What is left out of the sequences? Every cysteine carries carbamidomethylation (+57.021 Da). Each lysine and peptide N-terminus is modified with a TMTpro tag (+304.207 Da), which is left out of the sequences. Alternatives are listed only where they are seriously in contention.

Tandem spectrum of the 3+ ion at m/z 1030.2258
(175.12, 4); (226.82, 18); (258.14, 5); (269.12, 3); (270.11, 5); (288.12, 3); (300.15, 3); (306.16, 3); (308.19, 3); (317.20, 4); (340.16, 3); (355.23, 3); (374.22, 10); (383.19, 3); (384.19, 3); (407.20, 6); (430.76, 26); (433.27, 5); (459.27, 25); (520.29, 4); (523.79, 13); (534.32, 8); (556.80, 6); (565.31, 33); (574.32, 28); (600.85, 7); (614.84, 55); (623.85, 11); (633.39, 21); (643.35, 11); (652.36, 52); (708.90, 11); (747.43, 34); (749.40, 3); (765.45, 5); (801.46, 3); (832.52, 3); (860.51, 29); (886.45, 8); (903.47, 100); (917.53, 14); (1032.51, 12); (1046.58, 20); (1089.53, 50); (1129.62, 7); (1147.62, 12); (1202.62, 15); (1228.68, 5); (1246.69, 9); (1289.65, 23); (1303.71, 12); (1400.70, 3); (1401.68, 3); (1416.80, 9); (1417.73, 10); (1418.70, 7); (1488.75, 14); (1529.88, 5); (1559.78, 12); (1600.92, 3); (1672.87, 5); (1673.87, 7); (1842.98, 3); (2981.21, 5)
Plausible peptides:
1. GATVNLGETVGIIAAQSIGEPGTQLTMR (confidence 0.99)
PTMs: only the fixed ones; Elemental formula: C126[13C]7H227N35[15N]2O44S; Calculated monoisotopic mass: 3087.6559 Da; Share of listed intensity explained: 58%; Backbone bonds with an ion: 23 of 27; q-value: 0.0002; Taxon: Bdellovibrio bacteriovorus; Stretches of unproven order: G1-A2, A15-Q16, P21-G22, T23-Q24
Peak identities:
175.12 → y1
258.14 → internal TVG
270.11 → internal GET-H2O
288.12 → internal GET
300.15 → internal LGE
306.16 → y2
355.23 → internal GIIA
384.19 → internal PGTQ
407.20 → y3
433.27 → b2
520.29 → y4
534.32 → b3
633.39 → b4
747.43 → b5
749.40 → y6
832.52 → a6
860.51 → b6
886.45 → y8-NH3
903.47 → y8
917.53 → b7
1032.51 → y9
1046.58 → b8
1089.53 → y10
1129.62 → b9-H2O
1147.62 → b9
1202.62 → y11
1228.68 → b10-H2O
1246.69 → b10
1289.65 → y12
1303.71 → b11
1416.80 → b12
1488.75 → y14
1529.88 → b13
1559.78 → y15
1600.92 → b14
1672.87 → y16
1673.87 → y16 13C
1842.98 → y18

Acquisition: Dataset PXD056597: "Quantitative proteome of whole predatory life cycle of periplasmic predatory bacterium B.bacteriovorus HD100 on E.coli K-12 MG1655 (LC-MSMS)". The specimen is from Bdellovibrio bacteriovorus HD100. Experimental condition: strain: HD100 and K-12 MG1655; material: cell pellet; genotype: wild type; medium: Ca/HEPES buffer. Proteins were digested with trypsin. Acquisition was done on Orbitrap Fusion Lumos.